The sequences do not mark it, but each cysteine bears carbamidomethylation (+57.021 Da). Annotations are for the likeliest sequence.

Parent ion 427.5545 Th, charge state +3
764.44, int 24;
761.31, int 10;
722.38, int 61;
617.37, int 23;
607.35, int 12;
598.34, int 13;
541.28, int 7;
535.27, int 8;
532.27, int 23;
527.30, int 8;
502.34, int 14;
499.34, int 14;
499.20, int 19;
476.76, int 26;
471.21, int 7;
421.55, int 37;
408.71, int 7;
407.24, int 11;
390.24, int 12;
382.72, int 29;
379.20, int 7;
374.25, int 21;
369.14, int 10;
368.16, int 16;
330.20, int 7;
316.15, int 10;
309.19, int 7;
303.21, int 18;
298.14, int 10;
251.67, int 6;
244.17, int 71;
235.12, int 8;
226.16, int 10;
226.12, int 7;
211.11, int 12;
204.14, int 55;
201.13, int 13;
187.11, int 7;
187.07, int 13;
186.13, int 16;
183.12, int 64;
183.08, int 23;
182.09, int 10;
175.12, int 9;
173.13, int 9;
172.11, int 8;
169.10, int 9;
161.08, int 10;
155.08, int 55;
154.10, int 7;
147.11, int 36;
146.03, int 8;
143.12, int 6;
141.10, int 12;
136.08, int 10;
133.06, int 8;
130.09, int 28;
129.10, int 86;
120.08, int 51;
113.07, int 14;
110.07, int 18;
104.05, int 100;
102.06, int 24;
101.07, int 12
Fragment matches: imm. M (104.05), y1-H2O (129.10), y2 (204.14), imm. F (120.08), precursor-H2O+++ (421.55), y1 (147.11), y7++ (382.72), y1-NH3 (130.09), y9++ (476.76), y7 (764.44), imm. E (102.06), y6 (617.37), b2-NH3 (183.08), y10-H2O++ (532.27), y4 (374.25), b5-H2O (499.20), y3 (303.21), b4-H2O (368.16), y2-H2O (186.13), y5 (502.34), int(EG) (187.07), a1 (101.07), b7-H2O (761.31), b4-NH3 (369.14), b2-H2O (182.09), a2 (172.11), y6++ (309.19), y2-NH3 (187.11), y10++ (541.28), y5++ (251.67)
Interpretation: QAEGMFDKAVGK
Assignment confidence: almost certain, 99%
Mods: none; Calculated monoisotopic mass: 1279.6231 Da; Error: +14.5 ppm; Share of listed intensity explained: 58%; Backbone bonds with an ion: 9 of 11; Protein match: CsbD family protein (CKN69_06385, A0A2R8A3H7); Species: Carnobacterium divergens; Order not shown by the fragments: Q1-A2, G4-M5

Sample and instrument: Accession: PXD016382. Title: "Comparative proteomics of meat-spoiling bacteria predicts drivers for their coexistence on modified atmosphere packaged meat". The sample: material: bacterial cells; medium: meat simulation medium; time: exponential growth phase. Digestion was done with trypsin. The fragmentation method was HCD, and the measurements were made on Q Exactive HF-X.